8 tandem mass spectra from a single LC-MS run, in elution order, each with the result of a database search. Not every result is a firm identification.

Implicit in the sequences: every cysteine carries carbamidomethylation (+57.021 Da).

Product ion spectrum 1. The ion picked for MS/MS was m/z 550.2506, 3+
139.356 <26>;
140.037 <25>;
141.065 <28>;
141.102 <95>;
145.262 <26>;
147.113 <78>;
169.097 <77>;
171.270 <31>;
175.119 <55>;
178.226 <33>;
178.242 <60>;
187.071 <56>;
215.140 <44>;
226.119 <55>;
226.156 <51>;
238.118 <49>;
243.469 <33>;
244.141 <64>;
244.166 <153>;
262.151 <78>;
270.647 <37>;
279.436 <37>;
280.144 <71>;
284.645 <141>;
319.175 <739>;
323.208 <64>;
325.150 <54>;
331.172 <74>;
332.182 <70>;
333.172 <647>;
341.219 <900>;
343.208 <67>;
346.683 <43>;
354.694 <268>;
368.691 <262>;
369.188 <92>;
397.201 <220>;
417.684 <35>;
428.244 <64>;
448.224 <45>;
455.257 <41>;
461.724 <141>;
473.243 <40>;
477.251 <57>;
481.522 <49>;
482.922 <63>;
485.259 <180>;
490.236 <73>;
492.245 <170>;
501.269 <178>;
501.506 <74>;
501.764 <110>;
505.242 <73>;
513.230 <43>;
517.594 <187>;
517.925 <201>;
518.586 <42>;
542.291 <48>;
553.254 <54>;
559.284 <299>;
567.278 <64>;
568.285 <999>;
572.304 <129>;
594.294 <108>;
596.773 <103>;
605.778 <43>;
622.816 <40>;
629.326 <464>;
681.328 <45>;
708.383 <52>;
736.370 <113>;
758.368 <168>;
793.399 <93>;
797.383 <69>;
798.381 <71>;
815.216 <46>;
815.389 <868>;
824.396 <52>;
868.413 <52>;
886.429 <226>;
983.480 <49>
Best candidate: SRSPGT[Phospho]PAGEGSGSPPK
Est. probability: 0.85
Close rivals: SRS[Phospho]PGTPAGEGSGSPPK (confidence 0.10)
Elemental formula: C64H106N21O28P
Source protein: Alpha-adducin (Add1, Q9QYC0)
Protein positions: 353-369
Order taken from the database: S1-R2, P4-T6, S12-S14
Assignments under the best match:
  568.29 b6-98
  341.22 y3
  815.39 y9
  333.17 b7-98^2
  629.33 y7
  368.69 b8-98^2
  886.43 y10
  397.20 b9-98^2
  517.93 p-98^3 iso1
  517.59 p-98^3
  492.25 y11^2
  758.37 y8
  244.17 y2
  461.72 b10-98^2
  284.65 b6-98^2
  572.30 y6
  736.37 b8-98
  141.10 internal PA-28
  793.40 b9-98
  147.11 y1
  169.10 internal PA
  331.17 b3
  490.24 b11-98^2
  798.38 y9-18 iso1
  797.38 y9-18
  323.21 y3-18
  244.14 b2
  187.07 internal GE
  226.12 internal PAG
  868.41 y10-18
  226.16 y2-18
  983.48 y11
  605.78 b14-98^2

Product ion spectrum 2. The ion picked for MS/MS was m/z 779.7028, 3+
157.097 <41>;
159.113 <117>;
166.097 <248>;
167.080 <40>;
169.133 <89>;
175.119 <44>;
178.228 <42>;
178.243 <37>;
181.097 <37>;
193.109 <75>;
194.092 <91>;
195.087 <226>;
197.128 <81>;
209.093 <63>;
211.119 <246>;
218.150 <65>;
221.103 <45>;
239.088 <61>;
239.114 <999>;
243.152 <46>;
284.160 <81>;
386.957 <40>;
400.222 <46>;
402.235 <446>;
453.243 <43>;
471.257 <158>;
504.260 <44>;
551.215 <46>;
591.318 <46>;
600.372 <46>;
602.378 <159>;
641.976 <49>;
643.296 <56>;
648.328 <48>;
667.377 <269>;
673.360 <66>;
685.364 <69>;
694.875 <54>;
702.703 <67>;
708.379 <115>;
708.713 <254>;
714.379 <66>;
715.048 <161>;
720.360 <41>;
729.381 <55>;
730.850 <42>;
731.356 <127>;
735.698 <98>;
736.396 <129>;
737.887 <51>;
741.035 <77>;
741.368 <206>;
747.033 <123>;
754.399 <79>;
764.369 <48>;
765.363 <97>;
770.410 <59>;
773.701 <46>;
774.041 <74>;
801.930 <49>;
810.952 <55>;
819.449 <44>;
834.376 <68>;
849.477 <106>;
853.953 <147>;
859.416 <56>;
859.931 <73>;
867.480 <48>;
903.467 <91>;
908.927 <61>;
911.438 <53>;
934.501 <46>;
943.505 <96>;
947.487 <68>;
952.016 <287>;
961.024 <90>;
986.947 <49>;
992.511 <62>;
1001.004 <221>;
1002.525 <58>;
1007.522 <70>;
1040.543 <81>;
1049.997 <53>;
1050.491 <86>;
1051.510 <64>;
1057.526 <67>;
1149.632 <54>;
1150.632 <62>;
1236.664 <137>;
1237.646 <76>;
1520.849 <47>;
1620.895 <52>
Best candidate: HTPVS[Phospho]PSSKNEKLSPVS[Phospho]PSAK
Est. probability: 0.80
Close rivals: HTPVSPSSKNEKLS[Phospho]PVS[Phospho]PSAK (confidence 0.15)
Source protein: Ankyrin-2 (Ank2, Q8C8R3)
Protein positions: 1803-1823
Assignments under the best match:
  239.11 b2
  402.24 y4
  667.38 y7-98
  211.12 a2
  1001.00 y19-98^2
  471.26 y5-98
  765.36 y7
  903.47 b9-98
  1050.49 y19^2 iso1
  284.16 internal SPV
  193.11 y4-17^2
  774.04 p-18^3 iso1
  859.93 y16-17^2
  834.38 y8-18
  218.15 y2
  1050.00 y19^2
  737.89 b14-98^2
  400.22 internal PSSK
  773.70 p-18^3
  221.10 b2-18
  504.26 b5-98
  819.45 y16-98^2

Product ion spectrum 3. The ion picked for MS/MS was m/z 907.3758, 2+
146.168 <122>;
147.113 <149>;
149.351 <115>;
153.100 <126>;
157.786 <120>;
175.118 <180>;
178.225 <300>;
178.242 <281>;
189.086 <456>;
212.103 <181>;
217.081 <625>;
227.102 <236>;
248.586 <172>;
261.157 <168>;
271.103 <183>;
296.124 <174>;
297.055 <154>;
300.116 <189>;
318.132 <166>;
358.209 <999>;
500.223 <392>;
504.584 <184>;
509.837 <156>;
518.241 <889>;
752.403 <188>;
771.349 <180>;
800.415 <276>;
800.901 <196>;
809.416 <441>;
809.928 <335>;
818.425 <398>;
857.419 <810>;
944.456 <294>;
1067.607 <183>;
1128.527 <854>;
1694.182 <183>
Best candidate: SETS[Phospho]SNPSSPEICPNK
Est. probability: 0.50
Close rivals: SETSS[Phospho]NPSSPEICPNK (confidence 0.45)
Source protein: Rap1 GTPase-activating protein 2 (Rap1gap2, Q5SVL6)
Protein positions: 586-601
Assignments under the best match:
  358.21 y3
  518.24 y4
  1128.53 y10
  857.42 y7
  217.08 b2
  189.09 a2
  500.22 internal PEIC
  944.46 y8
  227.10 internal PE
  300.12 b3-18
  212.10 internal NP
  261.16 y2
  318.13 b3
  147.11 y1

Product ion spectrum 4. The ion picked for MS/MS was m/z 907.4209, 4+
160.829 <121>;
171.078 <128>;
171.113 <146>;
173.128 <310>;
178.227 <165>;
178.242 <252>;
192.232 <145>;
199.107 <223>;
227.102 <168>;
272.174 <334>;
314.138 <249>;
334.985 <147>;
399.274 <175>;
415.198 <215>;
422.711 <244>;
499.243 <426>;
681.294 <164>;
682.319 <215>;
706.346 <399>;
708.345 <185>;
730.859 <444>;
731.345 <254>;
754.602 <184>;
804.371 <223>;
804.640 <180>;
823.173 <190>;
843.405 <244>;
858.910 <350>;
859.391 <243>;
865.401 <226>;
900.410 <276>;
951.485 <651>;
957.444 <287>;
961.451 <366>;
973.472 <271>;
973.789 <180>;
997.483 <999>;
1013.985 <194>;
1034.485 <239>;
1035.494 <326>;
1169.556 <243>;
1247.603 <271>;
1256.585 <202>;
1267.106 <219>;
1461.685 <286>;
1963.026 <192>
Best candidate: IWDPTPSHTPAGAAT[Phospho]PGRGDTPGHATPGHGGATSSAR
Est. probability: 0.30
Close rivals: IWDPTPSHTPAGAATPGRGDT[Phospho]PGHATPGHGGATSSAR (confidence 0.25)
Assignments under the best match:
  997.48 y11
  730.86 y16^2
  499.24 y11^2
  706.35 y8
  272.17 a2
  1035.49 b9
  1247.60 y28-98^2
  843.41 y9
  1169.56 y13
  415.20 b3
  682.32 y15^2
  1013.99 y22-17^2

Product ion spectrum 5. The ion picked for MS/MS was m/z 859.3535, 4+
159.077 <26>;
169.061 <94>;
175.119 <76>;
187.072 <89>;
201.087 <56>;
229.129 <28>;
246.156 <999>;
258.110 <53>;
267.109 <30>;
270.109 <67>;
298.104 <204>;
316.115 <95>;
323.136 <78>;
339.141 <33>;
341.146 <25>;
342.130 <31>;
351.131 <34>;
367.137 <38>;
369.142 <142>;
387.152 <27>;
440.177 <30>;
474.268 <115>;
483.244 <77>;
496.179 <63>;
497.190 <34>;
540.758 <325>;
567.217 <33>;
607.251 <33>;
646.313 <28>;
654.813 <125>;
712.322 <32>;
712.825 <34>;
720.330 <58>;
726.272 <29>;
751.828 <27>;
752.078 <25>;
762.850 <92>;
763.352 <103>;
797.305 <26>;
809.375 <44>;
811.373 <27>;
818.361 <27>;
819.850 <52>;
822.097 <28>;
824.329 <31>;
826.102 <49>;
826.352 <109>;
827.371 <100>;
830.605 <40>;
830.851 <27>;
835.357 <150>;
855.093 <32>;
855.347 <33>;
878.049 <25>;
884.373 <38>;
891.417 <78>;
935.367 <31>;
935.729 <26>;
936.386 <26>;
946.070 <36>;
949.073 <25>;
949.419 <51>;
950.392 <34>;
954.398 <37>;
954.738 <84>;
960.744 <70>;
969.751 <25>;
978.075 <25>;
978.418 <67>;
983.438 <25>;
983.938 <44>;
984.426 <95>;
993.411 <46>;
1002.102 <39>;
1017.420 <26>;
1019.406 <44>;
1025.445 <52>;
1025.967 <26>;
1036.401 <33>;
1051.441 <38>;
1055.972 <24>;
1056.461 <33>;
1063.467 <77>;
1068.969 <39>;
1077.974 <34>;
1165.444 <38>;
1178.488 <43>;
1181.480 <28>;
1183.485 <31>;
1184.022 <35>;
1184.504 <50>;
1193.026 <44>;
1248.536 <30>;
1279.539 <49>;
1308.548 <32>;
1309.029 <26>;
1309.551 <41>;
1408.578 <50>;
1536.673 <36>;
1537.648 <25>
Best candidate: EGEAAGGDHETESTS[Phospho]DKETDIDDRYGDLDAR
Est. probability: 0.65
Close rivals: EGEAAGGDHETES[Phospho]TSDKETDIDDRYGDLDAR (confidence 0.15); EGEAAGGDHET[Phospho]ESTSDKETDIDDRYGDLDAR (confidence 0.10); EGEAAGGDHETEST[Phospho]SDKETDIDDRYGDLDAR (confidence 0.05)
Source protein: Phosphatidate cytidylyltransferase 1 (Cds1, P98191)
Protein positions: 23-53
Assignments under the best match:
  246.16 y2
  540.76 y9^2
  298.10 b3-18
  369.14 b4-18
  654.81 y11^2
  474.27 y4
  763.35 y13^2 iso1
  827.37 y14^2
  316.12 b3
  169.06 b2-18
  762.85 y13^2
  187.07 b2
  891.42 y15^2
  483.24 y8^2
  175.12 y1
  201.09 internal EA
  258.11 internal GEA
  809.38 y7
  983.94 y17-98^2 iso1
  367.14 internal GGDH
  1165.44 b12-18
  712.83 y12^2 iso1
  855.35 p-17^4 iso1
  1036.40 b11-18
  855.09 p-17^4
  712.32 y12^2
  440.18 b5-18
  267.11 internal HE
  646.31 y6
  229.13 y2-17
  818.36 y14-18^2
  387.15 b4
  159.08 a2
  983.44 y17-98^2

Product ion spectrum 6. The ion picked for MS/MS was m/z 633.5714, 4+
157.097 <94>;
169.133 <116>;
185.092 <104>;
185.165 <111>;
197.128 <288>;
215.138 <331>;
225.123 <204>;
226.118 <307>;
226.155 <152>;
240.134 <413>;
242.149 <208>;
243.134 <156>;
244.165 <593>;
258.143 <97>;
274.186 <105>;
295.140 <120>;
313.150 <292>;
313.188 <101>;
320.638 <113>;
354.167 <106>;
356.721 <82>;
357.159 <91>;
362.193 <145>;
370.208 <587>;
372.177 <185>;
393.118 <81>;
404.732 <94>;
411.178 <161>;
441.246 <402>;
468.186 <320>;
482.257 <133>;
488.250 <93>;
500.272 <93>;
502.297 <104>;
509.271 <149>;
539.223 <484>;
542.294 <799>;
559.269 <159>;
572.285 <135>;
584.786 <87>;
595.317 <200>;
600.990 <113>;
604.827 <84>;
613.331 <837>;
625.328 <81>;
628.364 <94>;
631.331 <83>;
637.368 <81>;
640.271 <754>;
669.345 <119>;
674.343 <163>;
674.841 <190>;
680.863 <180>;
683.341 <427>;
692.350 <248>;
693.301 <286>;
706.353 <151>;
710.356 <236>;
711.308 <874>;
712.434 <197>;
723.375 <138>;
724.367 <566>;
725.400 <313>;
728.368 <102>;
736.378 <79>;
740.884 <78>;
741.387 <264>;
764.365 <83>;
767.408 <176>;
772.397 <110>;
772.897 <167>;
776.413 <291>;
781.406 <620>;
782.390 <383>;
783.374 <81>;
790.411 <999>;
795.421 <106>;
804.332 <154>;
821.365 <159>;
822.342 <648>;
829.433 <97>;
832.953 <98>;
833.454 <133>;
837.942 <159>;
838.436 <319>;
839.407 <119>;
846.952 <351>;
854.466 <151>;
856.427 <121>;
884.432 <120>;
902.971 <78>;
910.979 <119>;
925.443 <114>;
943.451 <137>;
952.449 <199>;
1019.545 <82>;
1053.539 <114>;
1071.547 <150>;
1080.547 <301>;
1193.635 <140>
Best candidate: ELEKPMQSKPQSPVIQATAGS[Phospho]PK
Est. probability: 0.99
Elemental formula: C106H180N29O38PS
Source protein: Brefeldin A-inhibited guanine nucleotide-exchange protein 2 (Arfgef2, A2A5R2)
Protein positions: 207-229
Order taken from the database: E1-L2, P5-M6, P10-S12, G20-S21, P22-K23
Assignments:
  790.41 b14^2
  711.31 y7
  613.33 y7-98
  542.29 y6-98
  640.27 y6
  822.34 y8-17
  781.41 b14-18^2
  244.17 y2
  370.21 y4-98
  539.22 y5
  683.34 b12-18^2
  240.13 internal EK-18
  441.25 y5-98
  846.95 b15^2
  215.14 a2
  468.19 y4
  226.12 internal PQ
  1080.55 y20^2
  313.15 internal PQS
  197.13 internal PV
  693.30 y7-18
  741.39 y8-98
  692.35 b12^2
  710.36 b6-18
  242.15 internal IQ
  225.12 b2-18
  952.45 y9
  372.18 b3
  411.18 y8-18^2
  837.94 b15-18^2
  243.13 b2
  226.16 y2-18
  854.47 y9-98
  1071.55 b9
  509.27 internal PQSPV
  943.45 b8
  572.29 internal PMQSK
  482.26 b4-18
  856.43 b7
  295.14 internal PQS-18
  910.98 b16^2
  169.13 internal PV-28
  925.44 b8-18
  1053.54 b9-18
  320.64 y6^2
  354.17 b3-18
  185.09 internal SP
  728.37 b6
  313.19 y3-98
  258.14 internal EK
  157.10 y3-98^2
  500.27 b4
  357.16 internal PMQ
  631.33 b17^3
  393.12 internal AGS[Phospho]P
  740.88 b13^2

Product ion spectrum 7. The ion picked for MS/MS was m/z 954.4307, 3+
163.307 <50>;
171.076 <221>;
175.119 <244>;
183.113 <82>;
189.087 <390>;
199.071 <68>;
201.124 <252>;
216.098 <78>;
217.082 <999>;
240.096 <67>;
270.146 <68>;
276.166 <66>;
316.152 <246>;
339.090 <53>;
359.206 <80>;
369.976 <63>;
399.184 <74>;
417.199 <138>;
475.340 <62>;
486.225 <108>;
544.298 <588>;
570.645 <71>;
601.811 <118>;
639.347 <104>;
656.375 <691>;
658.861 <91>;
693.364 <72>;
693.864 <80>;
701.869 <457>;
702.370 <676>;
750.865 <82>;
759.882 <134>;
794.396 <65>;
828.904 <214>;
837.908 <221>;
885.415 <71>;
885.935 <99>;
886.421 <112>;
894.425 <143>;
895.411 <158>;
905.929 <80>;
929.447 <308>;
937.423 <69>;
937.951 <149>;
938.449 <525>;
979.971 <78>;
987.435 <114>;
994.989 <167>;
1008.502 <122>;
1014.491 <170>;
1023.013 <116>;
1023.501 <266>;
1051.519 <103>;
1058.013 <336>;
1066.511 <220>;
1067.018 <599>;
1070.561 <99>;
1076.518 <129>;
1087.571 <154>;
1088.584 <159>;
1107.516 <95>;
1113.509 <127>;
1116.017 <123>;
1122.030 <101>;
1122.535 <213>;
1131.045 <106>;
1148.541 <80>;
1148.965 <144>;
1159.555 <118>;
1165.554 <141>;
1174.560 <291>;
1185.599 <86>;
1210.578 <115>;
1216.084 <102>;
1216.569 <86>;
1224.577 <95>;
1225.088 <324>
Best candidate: SEVTSQSGLSNS[Phospho]SDSLDSSTRPPSVTR
Est. probability: 0.55
Close rivals: SEVTSQSGLSNSS[Phospho]DSLDSSTRPPSVTR (confidence 0.35); SEVTSQSGLS[Phospho]NSSDSLDSSTRPPSVTR (confidence 0.10)
Source protein: Disks large-associated protein 4 (Dlgap4, B1AZP2)
Protein positions: 597-623
Assignments under the best match:
  217.08 b2
  656.38 y6
  702.37 y13^2 iso1
  544.30 y10^2
  701.87 y13^2
  189.09 a2
  316.15 b3
  175.12 y1
  1066.51 y21-98^2
  937.95 y18-98^2
  894.43 y17-98^2
  417.20 b4
  601.81 y11^2
  1023.01 y20-98^2
  486.23 b5-18
  639.35 y6-17
  1070.56 y10-17
  1224.58 y24-98^2
  1185.60 y11-17
  750.87 y14-17^2
  693.86 y13-17^2 iso1
  399.18 b4-18
  693.36 y13-17^2
  199.07 b2-18
  276.17 y2

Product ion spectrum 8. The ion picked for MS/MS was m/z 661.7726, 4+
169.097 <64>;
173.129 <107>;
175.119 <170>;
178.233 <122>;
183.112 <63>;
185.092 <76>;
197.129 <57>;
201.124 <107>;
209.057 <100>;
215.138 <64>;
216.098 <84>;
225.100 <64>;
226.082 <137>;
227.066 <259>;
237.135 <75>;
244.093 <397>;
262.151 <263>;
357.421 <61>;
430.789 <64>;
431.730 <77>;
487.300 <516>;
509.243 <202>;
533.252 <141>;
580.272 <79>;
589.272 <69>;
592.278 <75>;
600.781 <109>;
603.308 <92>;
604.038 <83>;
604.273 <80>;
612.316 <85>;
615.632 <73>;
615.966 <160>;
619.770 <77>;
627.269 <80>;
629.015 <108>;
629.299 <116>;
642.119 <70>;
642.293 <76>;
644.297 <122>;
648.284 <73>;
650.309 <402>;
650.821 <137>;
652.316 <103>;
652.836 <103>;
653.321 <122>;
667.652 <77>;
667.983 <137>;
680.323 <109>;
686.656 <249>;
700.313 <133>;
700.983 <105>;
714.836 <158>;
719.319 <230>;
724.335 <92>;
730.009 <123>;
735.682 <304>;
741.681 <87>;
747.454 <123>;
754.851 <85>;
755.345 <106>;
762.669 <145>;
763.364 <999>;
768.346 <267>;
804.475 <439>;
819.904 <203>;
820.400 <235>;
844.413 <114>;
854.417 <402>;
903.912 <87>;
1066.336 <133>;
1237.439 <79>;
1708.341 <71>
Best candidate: DQFGS[Phospho]SHS[Phospho]LPEVQQHMREESR
Est. probability: 0.50
Close rivals: DQFGSS[Phospho]HS[Phospho]LPEVQQHMREESR (confidence 0.35); DQFGS[Phospho]S[Phospho]HSLPEVQQHMREESR (confidence 0.10)
Source protein: Protein piccolo (Pclo, Q9QYX7)
Protein positions: 4318-4338
Assignments under the best match:
  763.36 y12^2
  854.42 y14-98^2
  650.31 y10^2
  244.09 b2
  262.15 y2
  227.07 b2-17
  820.40 y13^2 iso1
  819.90 y13^2
  509.24 y12^3
  175.12 y1
  714.84 y11^2
  226.08 b2-18
  600.78 y9^2
  754.85 y12-17^2
  216.10 a2
  648.28 y15^3

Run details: The sample is from Mus musculus. Experimental condition: strain: C57; material: sensorimotor cortex homogenate; treatment: monomeric alpha-synuclein (control); time: 3 months post-injection; extract: phosphopeptide enrichment (PolyMAC). The protease here was trypsin. Acquired on Orbitrap Fusion Lumos with HCD.